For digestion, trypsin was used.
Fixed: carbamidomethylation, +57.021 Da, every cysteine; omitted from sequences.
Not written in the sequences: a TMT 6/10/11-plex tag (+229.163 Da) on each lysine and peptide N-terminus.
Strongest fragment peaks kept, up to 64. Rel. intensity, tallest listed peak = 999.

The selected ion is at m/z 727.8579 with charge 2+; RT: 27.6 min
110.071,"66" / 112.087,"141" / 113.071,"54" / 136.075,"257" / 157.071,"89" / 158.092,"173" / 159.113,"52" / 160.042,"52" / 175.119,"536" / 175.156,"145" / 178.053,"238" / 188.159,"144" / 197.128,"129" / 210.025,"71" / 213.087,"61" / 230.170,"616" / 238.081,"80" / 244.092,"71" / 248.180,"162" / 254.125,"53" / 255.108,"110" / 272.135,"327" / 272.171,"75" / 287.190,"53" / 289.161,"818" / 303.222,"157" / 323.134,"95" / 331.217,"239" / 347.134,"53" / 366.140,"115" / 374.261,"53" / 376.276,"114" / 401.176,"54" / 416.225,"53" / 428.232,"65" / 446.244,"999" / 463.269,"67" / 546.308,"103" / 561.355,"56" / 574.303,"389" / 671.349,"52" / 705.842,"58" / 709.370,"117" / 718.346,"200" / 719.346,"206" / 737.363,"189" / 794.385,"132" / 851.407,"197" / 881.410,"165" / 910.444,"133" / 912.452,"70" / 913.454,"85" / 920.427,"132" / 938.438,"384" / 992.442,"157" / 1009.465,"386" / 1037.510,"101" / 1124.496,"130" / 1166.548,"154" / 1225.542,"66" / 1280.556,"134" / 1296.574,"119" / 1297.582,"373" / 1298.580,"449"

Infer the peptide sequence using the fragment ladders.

The neutral mass of the precursor (m/z 727.8579, 2+) is 1453.701 Da.

We read the y series from the C-terminus, starting from water plus a proton (19.018):
y1 175.119: +156.101 = R
y2 289.161: +114.042 = N
y 718.346: +429.185 = a stretch that the mass alone does not identify
y 881.410: +163.064 = Y
y 1009.465: +128.055 = Q
y 1124.496: +115.031 = D
Going from the last y ion to the whole peptide (MH+): 330.21 = T with the terminal +229.16

b-ion ladder, read starting at the N-terminus, from a single proton (1.007):
b1 331.217: +330.210 = T with the terminal +229.16
b2 446.244: +115.027 = D
b3 574.303: +128.059 = Q
b4 737.363: +163.060 = Y
b5 794.385: +57.022 = G
b6 851.407: +57.022 = G
b7 938.438: +87.031 = S
b8 1037.510: +99.072 = V
b9 1166.548: +129.038 = E
From: last b ion; to: whole peptide (MH+ - H2O); difference: 270.15 = a gap that could be N + R

The peptide assignment is TDQYGGSVENR, for which the calculated mass is 1453.700 Da.

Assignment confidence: 99%
Matched peaks: {"175.119": "y1", "289.161": "y2", "718.346": "y7", "881.410": "y8", "1009.465": "y9", "1124.496": "y10", "331.217": "b1", "446.244": "b2", "574.303": "b3", "737.363": "b4", "794.385": "b5", "851.407": "b6", "938.438": "b7", "1037.510": "b8", "1166.548": "b9", "158.092": "y1-NH3", "272.135": "y2-NH3", "401.176": "y3-NH3", "992.442": "y9-NH3", "428.232": "b2-H2O", "920.427": "b7-H2O", "303.222": "a1", "546.308": "a3", "709.370": "a4", "910.444": "a7", "719.346": "p-NH3++", "244.092": "internal DQ", "112.087": "imm. R-NH3", "136.075": "imm. Y", "230.170": "whole tag"}